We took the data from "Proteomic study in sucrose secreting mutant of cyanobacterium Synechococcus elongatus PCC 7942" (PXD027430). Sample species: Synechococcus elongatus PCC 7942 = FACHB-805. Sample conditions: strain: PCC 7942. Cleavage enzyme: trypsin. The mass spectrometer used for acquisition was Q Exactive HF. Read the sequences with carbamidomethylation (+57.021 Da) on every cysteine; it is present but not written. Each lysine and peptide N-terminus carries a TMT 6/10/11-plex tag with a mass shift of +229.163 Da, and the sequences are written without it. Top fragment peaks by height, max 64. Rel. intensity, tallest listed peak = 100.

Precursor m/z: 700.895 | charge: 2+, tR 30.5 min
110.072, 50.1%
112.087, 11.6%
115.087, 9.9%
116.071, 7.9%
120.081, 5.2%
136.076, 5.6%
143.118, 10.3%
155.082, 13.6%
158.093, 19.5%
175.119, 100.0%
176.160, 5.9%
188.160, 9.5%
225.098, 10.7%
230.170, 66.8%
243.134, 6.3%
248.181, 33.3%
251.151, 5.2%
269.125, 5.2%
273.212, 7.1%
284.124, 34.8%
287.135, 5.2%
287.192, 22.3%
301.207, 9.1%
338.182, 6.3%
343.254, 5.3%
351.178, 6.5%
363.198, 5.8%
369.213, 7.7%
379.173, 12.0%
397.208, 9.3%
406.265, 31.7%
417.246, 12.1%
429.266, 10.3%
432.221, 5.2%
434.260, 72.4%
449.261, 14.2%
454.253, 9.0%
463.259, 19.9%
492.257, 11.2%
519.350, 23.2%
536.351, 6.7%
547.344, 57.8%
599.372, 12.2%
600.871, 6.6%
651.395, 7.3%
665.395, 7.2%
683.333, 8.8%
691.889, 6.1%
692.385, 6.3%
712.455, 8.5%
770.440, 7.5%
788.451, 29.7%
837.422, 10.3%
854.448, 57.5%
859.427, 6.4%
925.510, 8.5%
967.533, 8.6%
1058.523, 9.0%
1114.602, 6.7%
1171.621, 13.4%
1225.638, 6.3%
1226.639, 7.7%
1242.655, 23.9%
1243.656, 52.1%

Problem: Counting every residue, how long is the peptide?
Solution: 11 residues.

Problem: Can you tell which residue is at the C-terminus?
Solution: R, arginine.

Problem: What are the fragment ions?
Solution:
immonium H	110.072
immonium R-NH3	112.087
immonium F	120.081
internal PG	155.082
y1-NH3	158.093
y1	175.119
internal SH	225.098
tag ion	230.170
internal HI	251.151
b1	287.192
internal SHI	338.182
y3	363.198
internal PGSH	379.173
a2	406.265
b2	434.260
b7-H2O 2+	454.253
b7 2+	463.259
internal PGSHI	492.257
a3	519.350
b3	547.344
precursor-H2O 2+	691.889
precursor-NH3 2+	692.385
b6-H2O	770.440
b6	788.451
y8-NH3	837.422
y8	854.448
b7	925.510
y9	967.533
y10	1114.602

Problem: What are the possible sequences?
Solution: GFIPGSHISTR
Assignment confidence: 99%